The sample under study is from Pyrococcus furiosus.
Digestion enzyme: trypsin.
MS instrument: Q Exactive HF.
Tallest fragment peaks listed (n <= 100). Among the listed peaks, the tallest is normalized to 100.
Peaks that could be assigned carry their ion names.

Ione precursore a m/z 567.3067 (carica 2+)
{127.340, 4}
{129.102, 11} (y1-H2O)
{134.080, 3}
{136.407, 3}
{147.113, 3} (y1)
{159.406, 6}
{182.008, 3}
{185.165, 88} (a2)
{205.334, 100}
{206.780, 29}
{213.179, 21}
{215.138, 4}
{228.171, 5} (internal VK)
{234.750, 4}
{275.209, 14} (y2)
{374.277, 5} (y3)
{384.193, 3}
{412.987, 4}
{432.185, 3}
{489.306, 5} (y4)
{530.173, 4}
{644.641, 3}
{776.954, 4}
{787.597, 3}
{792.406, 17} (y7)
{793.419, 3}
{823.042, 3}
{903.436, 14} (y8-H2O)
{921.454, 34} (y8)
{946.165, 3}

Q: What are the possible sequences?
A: VIESTDDVKK [99%]

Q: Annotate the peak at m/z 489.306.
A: At m/z 489.306: y4, corresponding to the last 4 residues (DVKK), charge 1+.

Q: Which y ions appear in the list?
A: y1, y2, y3, y4, y7 and y8.

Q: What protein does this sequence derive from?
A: Transcription elongation factor NusA (PFDSM3638_06075, A0A5C0XSN7), residues 94 to 103.

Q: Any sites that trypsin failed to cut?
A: Number missed: 1, directly after K9.